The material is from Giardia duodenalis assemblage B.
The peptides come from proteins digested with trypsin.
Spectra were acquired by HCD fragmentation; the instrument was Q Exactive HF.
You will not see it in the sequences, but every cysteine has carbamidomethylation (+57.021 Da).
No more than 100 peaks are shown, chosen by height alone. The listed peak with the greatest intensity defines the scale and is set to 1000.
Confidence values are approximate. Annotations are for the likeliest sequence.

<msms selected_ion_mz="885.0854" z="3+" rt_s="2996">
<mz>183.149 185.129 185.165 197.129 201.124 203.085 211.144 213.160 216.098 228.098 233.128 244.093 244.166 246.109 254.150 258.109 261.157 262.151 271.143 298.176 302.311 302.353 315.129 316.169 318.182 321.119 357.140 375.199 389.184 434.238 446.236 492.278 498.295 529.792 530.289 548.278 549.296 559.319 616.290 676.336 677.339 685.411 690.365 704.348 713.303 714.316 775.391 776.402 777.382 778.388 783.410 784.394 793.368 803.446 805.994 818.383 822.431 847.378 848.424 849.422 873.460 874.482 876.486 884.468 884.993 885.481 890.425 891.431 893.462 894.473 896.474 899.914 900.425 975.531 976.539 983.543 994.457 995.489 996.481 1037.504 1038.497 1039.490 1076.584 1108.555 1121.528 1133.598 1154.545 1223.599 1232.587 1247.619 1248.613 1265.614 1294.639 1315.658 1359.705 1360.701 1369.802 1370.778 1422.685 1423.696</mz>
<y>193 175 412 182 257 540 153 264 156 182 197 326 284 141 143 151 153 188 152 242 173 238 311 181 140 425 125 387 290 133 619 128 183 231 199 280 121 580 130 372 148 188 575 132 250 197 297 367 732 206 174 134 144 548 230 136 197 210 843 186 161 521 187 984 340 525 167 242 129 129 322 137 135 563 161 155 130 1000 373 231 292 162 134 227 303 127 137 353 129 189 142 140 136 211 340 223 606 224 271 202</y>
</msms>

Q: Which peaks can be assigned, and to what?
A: 375.199 = y3 +AER, 446.236 = y4 +A, 559.319 = y5 +L, 690.365 = y6 +M, 803.446 = y7 +L, 874.482 = y8 +A, 975.531 = y9 +T, 1076.584 = y10 +T, 1133.598 = y11 +G, 203.085 = b2 +AM, 316.169 = b3 +L, 704.348 = b6 +PYQ, 529.792 = y10-H2O++, 389.184 = internal-PYQ, 530.289 = y10-H2O++ 13C, 976.539 = y9 13C

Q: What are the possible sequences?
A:
#1 AMLPYQGCLQDENGTTALMLAAER | firm, 99%

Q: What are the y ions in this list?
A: y3, y4, y5, y6, y7, y8, y9, y10 and y11.

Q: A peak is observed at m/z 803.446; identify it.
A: At m/z 803.446: y7, corresponding to the last 7 residues (LMLAAER), charge 1+.

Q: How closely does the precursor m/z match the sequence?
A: From the calculated m/z, 885.0855, an error of -0.1 ppm follows.

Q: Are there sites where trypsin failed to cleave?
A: No missed sites.